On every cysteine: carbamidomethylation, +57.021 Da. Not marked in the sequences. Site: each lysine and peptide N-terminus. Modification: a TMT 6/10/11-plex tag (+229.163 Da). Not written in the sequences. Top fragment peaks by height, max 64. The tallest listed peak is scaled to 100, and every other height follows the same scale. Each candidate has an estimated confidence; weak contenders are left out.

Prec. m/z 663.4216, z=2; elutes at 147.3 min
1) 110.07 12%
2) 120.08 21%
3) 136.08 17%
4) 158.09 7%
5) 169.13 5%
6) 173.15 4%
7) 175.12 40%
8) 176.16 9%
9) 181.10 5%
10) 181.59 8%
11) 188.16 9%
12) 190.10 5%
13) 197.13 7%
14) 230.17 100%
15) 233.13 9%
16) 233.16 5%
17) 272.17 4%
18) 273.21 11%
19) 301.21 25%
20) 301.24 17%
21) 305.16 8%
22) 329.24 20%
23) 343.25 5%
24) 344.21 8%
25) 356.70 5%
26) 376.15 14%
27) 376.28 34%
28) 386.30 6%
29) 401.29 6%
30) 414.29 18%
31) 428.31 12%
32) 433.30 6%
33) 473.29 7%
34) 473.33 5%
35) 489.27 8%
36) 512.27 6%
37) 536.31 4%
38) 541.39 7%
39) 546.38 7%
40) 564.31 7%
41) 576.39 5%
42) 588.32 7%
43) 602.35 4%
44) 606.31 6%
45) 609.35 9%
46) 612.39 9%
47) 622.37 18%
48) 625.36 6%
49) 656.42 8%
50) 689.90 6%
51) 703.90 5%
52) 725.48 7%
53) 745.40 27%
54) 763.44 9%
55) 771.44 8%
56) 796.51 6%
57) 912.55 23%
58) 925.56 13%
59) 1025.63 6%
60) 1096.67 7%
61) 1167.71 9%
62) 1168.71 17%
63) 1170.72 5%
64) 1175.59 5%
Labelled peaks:
y1 +R: 175.12
y3 +II: 401.29
y8: 912.55
y9 +L: 1025.63
b1 +A: 301.21
b2 +L: 414.29
b4 +PT: 612.39
b5 +L: 725.48
b6 +A: 796.51
b7 +E: 925.56
y1-NH3: 158.09
a1: 273.21
a2: 386.30
internal PTLAE: 512.27
internal PTLAEI: 625.36
whole tag: 230.17
Call: ALPTLAEIIR, 0.99
Chemical formula: C58[13C]4H109N14[15N]O16
Calculated mass: 1324.8281 Da
Matched intensity: 39%
Bonds covered: 7 of 9
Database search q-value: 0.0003
Order not fixed by the main ion series: P3-T4
Probable co-eluting peptide: VVLDDKDYFLFR, 3+, precursor 663.38. Ions: b2 428.31, b3 541.39, b4 656.42, y5 745.40, b5 771.44

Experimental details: The biological material was derived from Sus scrofa domesticus. Experimental condition: material: lung tissue; tmt mix: control and hydrogen sulfide inhalation lung samples; fraction: fraction 4. Enzyme: trypsin. The instrument in this experiment was Orbitrap Fusion Lumos; ions were fragmented by HCD.